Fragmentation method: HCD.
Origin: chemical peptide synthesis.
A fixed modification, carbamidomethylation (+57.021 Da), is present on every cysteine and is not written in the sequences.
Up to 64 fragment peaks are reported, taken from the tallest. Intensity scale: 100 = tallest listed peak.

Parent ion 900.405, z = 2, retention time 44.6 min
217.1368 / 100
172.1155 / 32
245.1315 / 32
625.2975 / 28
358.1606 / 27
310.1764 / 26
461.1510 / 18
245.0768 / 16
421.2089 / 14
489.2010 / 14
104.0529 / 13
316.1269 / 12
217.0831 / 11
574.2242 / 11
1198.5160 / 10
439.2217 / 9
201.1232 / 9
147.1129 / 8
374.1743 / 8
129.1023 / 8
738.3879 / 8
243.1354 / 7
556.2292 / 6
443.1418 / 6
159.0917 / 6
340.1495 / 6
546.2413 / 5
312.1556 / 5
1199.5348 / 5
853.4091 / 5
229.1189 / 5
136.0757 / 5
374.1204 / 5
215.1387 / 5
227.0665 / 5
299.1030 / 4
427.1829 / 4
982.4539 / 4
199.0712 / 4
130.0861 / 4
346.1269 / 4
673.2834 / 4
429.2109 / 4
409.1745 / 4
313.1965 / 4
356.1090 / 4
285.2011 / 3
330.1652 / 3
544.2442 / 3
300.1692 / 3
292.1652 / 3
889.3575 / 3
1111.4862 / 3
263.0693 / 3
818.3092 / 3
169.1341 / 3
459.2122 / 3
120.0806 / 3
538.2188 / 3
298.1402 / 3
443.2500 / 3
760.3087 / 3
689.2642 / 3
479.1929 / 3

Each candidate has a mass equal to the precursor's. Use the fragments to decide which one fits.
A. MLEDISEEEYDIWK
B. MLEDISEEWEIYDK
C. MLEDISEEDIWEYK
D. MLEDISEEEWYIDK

Option C.

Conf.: almost certain, 99%
Fragment matches: 104.0529 M immonium, 129.1023 y1-H2O, 130.0861 y1-NH3, 136.0757 Y immonium, 147.1129 y1, 159.0917 W immonium, 199.0712 int(SE-H2O), 201.1232 int(IS), 215.1387 int(LE-CO), 217.0831 int(SE), 217.1368 a2, 227.0665 int(ED-H2O), 229.1189 int(DI), 243.1354 int(LE), 245.0768 int(ED), 245.1315 b2, 292.1652 y2-H2O, 300.1692 int(IW), 310.1764 y2, 312.1556 int(ISE-H2O), 316.1269 int(WE), 330.1652 int(ISE), 340.1495 int(LED-H2O), 346.1269 int(SEE), 356.1090 int(EED-H2O), 358.1606 int(LED), 374.1204 int(EED), 374.1743 b3, 421.2089 y3-H2O, 429.2109 int(IWE), 439.2217 y3, 459.2122 int(ISEE), 461.1510 int(SEED), 479.1929 int(WEY), 489.2010 b4, 544.2442 int(EDIW), 625.2975 y4, 738.3879 y5, 853.4091 y6, 982.4539 y7, 1111.4862 y8, 1198.5160 y9